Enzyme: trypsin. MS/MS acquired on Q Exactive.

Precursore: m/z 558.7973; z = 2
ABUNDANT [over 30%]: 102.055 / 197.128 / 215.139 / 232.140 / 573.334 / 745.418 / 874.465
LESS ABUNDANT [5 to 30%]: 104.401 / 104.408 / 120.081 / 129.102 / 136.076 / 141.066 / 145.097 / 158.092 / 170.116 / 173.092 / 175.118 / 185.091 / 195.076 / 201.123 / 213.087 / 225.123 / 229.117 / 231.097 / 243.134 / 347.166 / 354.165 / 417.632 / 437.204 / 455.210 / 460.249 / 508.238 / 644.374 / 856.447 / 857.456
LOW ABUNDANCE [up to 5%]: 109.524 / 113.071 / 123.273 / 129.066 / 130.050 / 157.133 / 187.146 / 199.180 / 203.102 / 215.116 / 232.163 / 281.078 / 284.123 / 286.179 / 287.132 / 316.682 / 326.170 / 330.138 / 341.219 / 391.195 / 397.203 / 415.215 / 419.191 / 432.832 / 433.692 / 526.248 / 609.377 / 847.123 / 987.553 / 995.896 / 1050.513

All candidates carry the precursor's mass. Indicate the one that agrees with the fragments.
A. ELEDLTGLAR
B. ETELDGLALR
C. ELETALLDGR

C.

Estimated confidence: near certain
Matched peaks: 175.118 = y1, 232.140 = y2, 347.166 = y3, 460.249 = y4, 573.334 = y5, 644.374 = y6, 745.418 = y7, 874.465 = y8, 987.553 = y9, 243.134 = b2, 158.092 = y1-NH3, 215.116 = y2-NH3, 330.138 = y3-NH3, 856.447 = y8-H2O, 225.123 = b2-H2O, 354.165 = b3-H2O, 455.210 = b4-H2O, 526.248 = b5-H2O, 102.055 = a1, 215.139 = a2, 145.097 = internal TA-CO, 173.092 = internal TA, 201.123 = internal LD-CO, 203.102 = internal ET-CO, 213.087 = internal ET-H2O, 229.117 = internal LD, 231.097 = internal ET, 415.215 = internal LETA, 857.456 = y8-H2O 13C